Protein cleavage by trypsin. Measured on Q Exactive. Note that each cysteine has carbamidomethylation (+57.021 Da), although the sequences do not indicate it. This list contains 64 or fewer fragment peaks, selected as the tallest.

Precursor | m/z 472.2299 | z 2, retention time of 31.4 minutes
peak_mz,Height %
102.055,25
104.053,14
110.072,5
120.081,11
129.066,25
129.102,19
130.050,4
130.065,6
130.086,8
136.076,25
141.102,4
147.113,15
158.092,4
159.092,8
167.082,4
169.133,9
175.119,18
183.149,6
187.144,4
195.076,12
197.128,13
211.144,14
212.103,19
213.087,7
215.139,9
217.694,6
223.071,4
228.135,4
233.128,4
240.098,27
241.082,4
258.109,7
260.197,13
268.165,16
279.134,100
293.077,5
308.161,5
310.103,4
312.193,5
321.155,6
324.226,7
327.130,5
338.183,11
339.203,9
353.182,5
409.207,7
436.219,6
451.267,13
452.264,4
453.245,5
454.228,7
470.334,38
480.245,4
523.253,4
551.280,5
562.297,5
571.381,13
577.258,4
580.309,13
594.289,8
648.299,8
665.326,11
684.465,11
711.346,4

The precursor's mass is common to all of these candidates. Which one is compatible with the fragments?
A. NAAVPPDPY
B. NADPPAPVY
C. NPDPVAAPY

C
Matches (b and y ions) = 3 for A, 0 for B and 6 for C.

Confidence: 98%
Peaks accounted for: 136.076 -> imm(Y), 195.076 -> b2-NH3, 212.103 -> b2, 268.165 -> int PVA, 279.134 -> y2, 310.103 -> b3-NH3, 327.130 -> b3, 339.203 -> int PVAA, 409.207 -> int PDPV, 480.245 -> int PDPVA, 523.253 -> b5, 551.280 -> int PDPVAA, 577.258 -> b6-NH3, 594.289 -> b6, 648.299 -> b7-NH3, 665.326 -> b7